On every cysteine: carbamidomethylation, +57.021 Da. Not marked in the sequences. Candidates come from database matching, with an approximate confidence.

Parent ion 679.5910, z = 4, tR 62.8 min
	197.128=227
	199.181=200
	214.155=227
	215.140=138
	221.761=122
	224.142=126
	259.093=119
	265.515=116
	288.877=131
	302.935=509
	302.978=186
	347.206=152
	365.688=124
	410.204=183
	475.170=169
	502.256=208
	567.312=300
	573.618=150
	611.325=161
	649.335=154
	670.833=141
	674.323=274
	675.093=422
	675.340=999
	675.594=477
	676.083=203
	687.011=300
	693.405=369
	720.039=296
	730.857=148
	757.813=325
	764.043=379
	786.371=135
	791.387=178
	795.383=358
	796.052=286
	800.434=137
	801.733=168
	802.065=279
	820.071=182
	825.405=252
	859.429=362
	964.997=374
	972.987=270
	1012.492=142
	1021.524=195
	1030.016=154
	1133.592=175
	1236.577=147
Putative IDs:
* QLANMVNNLKEISQEAREGTQGER	very likely, 90%
Elemental formula: C110H187N37O41S; Bond coverage: 10 of 23; Protein's organism: Homo sapiens; Measured neutral mass: 2714.335 Da; Stretches of unproven order: Q1-L2, N4-M5, N8-L9, S13-E15, A16-R24
Assignments: 675.340 precursor-NH3(4+); 675.594 precursor-NH3(4+) 13C; 675.093 precursor-H2O(4+); 859.429 y15(2+); 795.383 y14(2+); 687.011 y18(3+); 720.039 y19(3+); 802.065 y21(3+) 13C; 674.323 y12(2+); 972.987 y17(2+); 825.405 y22(3+); 214.155 a2; 502.256 y9(2+); 410.204 b4-NH3; 801.733 y21(3+); 1030.016 y18(2+); 730.857 y13(2+); 786.371 y14-H2O(2+); 224.142 b2-H2O

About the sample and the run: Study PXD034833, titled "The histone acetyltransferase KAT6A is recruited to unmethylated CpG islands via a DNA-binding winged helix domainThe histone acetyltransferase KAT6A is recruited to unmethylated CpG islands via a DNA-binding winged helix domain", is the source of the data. The origin of the sample is Homo sapiens. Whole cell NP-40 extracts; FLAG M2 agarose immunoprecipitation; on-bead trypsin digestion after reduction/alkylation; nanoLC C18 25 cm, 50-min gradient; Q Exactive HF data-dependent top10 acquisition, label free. Protein cleavage by trypsin. Acquired on Q Exactive HF with HCD.